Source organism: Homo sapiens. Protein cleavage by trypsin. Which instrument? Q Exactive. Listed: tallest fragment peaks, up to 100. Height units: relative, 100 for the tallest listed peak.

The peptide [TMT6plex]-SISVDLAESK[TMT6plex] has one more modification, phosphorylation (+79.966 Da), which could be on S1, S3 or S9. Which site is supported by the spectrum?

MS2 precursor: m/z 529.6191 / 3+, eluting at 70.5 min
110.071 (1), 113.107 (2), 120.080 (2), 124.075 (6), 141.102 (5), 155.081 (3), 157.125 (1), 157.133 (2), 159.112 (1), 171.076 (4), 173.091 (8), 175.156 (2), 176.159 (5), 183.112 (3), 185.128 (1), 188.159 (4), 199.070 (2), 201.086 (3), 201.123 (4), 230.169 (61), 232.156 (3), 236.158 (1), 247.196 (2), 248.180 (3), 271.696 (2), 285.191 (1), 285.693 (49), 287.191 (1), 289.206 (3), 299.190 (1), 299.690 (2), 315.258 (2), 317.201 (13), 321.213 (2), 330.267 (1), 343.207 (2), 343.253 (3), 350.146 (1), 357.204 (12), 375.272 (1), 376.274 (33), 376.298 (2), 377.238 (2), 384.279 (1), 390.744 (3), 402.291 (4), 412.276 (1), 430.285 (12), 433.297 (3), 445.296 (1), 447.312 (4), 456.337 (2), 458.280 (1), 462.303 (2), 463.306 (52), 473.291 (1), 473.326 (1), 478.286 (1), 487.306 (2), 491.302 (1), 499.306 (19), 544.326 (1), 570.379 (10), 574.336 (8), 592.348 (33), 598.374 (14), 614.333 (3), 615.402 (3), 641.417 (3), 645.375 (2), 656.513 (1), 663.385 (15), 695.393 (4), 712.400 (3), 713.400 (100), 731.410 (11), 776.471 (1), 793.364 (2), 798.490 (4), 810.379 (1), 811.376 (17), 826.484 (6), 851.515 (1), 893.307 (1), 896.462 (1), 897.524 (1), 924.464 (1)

S3 is the site: [TMT6plex]-SIS[Phospho]VDLAESK[TMT6plex]. S3 fits b1+ at 317.201 and b2+ at 430.285; the alternative, S1, fails to. S3 accounts for y2+ at 463.306, y3+ at 592.348 and b5+ at 811.376, which S9 cannot do.

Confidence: 0.99
Fragment matches: int(LA-CO) 157.13, int(AE-CO) 173.09, int(LA) 185.13, int(AE) 201.09, tag ion 230.17, y2++ 232.16, a1+ 289.21, b1+ 317.20, y1+ 376.27, a2+ 402.29, b2-H2O+ 412.28, b2+ 430.29, y2-H2O+ 445.30, y2+ 463.31, b3-H3PO4+ 499.31, y3-H2O+ 574.34, y3+ 592.35, b4-H3PO4+ 598.37, y4-H2O+ 645.38, y4+ 663.39, b5-H3PO4+ 713.40, y5+ 776.47, b5-H2O+ 793.36, b5+ 811.38, b6-H3PO4+ 826.48, a6+ 896.46, b7-H3PO4+ 897.52, b6+ 924.46